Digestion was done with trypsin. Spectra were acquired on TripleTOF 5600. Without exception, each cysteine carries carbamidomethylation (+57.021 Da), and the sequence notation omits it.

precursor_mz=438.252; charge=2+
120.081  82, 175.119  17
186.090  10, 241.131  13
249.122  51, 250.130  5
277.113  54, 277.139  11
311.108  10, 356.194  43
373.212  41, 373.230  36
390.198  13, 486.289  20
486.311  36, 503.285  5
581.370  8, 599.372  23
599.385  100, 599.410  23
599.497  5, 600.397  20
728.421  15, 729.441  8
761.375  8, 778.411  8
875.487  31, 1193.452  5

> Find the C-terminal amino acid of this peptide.
It is arginine (R).

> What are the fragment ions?
mz,ion
175.119,y1 +R
373.212,y3 +PT
486.311,y4 +L
599.385,y5 +I
728.421,y6 +E
277.113,b2 +FE
390.198,b3 +I
503.285,b4 +L
356.194,y3-NH3
581.370,y5-H2O
249.122,a2
875.487,p
120.081,imm(F)

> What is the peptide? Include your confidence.
FEILPTR
Est. probability: 0.98

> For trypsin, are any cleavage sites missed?
No missed cleavages.

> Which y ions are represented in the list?
y1, y3, y4, y5 and y6.